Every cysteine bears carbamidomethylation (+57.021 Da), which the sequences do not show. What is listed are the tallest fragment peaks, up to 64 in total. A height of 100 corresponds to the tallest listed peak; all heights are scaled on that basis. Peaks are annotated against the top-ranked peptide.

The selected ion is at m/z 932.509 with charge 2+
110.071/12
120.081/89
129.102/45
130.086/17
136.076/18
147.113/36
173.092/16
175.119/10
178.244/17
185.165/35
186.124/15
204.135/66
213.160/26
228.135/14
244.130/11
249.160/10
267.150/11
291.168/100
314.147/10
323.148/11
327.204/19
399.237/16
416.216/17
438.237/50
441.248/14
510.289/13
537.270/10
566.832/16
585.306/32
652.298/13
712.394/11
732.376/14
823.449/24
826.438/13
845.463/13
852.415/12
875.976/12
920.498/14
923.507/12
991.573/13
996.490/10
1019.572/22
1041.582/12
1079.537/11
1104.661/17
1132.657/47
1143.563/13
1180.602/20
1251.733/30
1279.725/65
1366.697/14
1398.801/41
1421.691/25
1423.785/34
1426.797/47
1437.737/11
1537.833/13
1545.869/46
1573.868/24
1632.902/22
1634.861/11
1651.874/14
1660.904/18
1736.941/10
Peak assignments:
y3	291.17
F immonium	120.08
y2	204.14
b11	1279.73
y4	438.24
b12	1426.80
b10	1132.66
a13	1545.87
y1-H2O	129.10
a12	1398.80
y1	147.11
a2	185.17
y12	1423.79
y5	585.31
a11	1251.73
b2	213.16
b13	1573.87
b7	823.45
b9	1019.57
a14	1632.90
b3	327.20
b14	1660.90
a10	1104.66
y1-NH3	130.09
b10++	566.83
y2-H2O	186.12
y6	732.38
b8	920.50
b4	441.25
y14	1651.87
y13	1537.83
y14++	826.44
b9++	510.29
y7	845.46
a9	991.57
y15++	875.98
precursor-H2O++	923.51
y9	1041.58
y12++	712.39
y14-NH3	1634.86
Proposed peptide: IVNNPERPVLFFFSGK (confidence 0.99)
Mods: none | Share of listed intensity explained: 78% | Bonds covered: 13 of 15 | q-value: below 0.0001 | Measured neutral mass: 1863.003 Da | Order taken from the database: P5-R7
Another precursor seems to contribute: AQGGIASVTNLSIDNFEK/2 at m/z 932.48, with b4 314.15, y4 537.27, y5 652.30, y7 852.42, y9 1079.54, y12 1366.70, y13 1437.74

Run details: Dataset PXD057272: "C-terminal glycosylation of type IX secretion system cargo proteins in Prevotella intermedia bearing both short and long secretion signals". The sample comes from Prevotella intermedia ATCC 25611 = DSM 20706. Conditions of this sample: strain: ATCC 25611; medium: brain-heart infusion and tryptic soy broth with hemin, vitamin K and cysteine; time: 24 h growth. Proteins were digested with trypsin. Instrument = Orbitrap Fusion Lumos.